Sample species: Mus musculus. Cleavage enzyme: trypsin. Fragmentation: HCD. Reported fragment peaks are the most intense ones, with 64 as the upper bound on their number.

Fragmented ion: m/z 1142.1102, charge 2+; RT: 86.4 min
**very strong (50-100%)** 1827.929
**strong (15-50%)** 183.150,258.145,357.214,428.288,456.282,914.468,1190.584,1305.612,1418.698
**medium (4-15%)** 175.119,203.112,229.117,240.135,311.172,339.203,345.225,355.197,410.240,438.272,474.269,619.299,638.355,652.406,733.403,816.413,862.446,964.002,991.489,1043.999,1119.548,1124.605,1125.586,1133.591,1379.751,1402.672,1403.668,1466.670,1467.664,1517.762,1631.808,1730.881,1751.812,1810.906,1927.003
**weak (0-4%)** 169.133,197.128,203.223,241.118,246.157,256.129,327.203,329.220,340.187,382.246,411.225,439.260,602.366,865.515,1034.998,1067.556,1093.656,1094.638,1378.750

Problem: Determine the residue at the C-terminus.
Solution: The residue is arginine (R).

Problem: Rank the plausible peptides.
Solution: KEVVPVNVLDAQEEMKEVAR
How sure: 0.99

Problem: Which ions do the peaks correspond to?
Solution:
VP-CO internal 169.13
y1 175.12
VP internal 197.13
EV internal 229.12
b2-H2O 240.14
b2-NH3 241.12
y2 246.16
b2 258.15
PVN internal 311.17
NVL internal 327.20
a3 329.22
b3-H2O 339.20
b3-NH3 340.19
y3 345.23
b3 357.21
VPVN internal 410.24
a4 428.29
b4-H2O 438.27
b4-NH3 439.26
b4 456.28
y4 474.27
y5 602.37
b12-NH3++ 638.36
b6 652.41
y6 733.40
y14++ 816.41
y7 862.45
b8 865.52
y16++ 914.47
y17++ 964.00
y8 991.49
y9 1119.55
prec-NH3++ 1133.59
y10 1190.58
y11 1305.61
y12 1418.70
y13 1517.76
y14 1631.81
y15 1730.88
y16-NH3 1810.91
y16 1827.93
y17 1927.00

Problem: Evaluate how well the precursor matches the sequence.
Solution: theoretical_mz=1142.1043; error=+5.2 ppm.

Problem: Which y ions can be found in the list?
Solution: y1, y2, y3, y4, y5, y6, y7, y8, y9, y10, y11, y12, y13, y14, y15, y16 and y17.

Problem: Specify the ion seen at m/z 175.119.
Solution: m/z 175.119 is labelled y1, which refers to the last residue (R), charge 1+.

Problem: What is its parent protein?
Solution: Bifunctional glutamate/proline--tRNA ligase (Eprs1, Q8CGC7), residues 513 to 532.